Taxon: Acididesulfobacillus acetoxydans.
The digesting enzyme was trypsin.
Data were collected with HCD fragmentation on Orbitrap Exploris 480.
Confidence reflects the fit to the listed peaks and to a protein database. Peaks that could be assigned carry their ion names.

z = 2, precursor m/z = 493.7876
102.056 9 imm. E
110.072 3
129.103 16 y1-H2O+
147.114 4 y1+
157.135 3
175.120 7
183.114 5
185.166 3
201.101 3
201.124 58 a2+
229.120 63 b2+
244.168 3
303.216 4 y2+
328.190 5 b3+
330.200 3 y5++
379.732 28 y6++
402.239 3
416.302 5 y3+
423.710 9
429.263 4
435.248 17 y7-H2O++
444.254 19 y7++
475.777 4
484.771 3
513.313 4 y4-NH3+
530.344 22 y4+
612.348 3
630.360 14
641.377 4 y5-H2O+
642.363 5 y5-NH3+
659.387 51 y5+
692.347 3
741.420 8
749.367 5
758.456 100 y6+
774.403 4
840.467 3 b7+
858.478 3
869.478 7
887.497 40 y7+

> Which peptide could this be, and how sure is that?
1. VEVENLRK (0.99)